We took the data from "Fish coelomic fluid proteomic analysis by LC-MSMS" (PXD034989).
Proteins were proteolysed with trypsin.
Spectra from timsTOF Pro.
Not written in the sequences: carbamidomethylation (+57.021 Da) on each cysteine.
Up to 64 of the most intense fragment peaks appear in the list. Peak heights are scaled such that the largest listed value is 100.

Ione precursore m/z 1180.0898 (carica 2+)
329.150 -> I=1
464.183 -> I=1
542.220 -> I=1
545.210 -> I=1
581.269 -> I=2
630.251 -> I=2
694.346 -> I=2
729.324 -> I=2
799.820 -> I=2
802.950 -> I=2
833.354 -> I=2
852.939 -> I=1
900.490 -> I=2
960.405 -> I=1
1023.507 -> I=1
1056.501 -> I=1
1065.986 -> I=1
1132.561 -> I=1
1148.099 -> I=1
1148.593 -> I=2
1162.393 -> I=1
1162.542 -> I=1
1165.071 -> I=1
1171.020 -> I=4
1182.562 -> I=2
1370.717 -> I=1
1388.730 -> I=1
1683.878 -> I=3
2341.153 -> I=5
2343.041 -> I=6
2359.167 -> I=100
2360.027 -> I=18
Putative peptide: EVSCSIPPTIDHGIITFAVM[+15.9949]R
Certainty: 60%
Competing matches: another sequence or form (confidence 40%)
Precursor neutral mass: 2358.165 Da
Peak identities: b5-H2O+ 545.21; prec-CH4SO++ 1148.10; prec-CH4SO++ iso1 1148.59; y12-H2O+ 1370.72; y12+ 1388.73; y15+ 1683.88; prec+ 2359.17